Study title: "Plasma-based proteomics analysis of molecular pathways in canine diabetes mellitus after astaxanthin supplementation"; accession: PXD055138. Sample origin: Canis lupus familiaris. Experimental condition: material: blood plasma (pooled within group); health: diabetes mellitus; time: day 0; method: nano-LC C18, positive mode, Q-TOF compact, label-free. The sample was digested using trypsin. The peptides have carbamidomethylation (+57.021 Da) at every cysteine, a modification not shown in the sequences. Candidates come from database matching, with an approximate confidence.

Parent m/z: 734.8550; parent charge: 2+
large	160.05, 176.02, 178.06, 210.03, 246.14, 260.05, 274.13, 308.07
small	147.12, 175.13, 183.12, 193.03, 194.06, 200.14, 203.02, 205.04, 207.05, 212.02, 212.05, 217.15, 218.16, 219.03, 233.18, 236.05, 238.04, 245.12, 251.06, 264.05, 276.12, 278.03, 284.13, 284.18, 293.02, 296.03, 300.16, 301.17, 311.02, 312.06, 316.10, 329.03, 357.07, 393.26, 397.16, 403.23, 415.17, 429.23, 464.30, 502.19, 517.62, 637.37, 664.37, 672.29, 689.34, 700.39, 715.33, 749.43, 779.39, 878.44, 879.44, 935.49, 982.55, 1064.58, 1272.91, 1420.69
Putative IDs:
1. CLMEDAGEVAFVK (0.90)
Mods: only the fixed ones | Chemical formula: C63H101N15O21S2 | Error: +14.7 ppm | Backbone bonds with an ion: 7 of 12 | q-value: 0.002 | Order not fixed by the main ion series: C1-L2, D5-A6, G7-V9, F11-V12
Explained peaks: 147.12 (y1), 393.26 (y3), 464.30 (y4), 749.43 (y7), 935.49 (y9), 1064.58 (y10), 274.13 (b2), 246.14 (a2)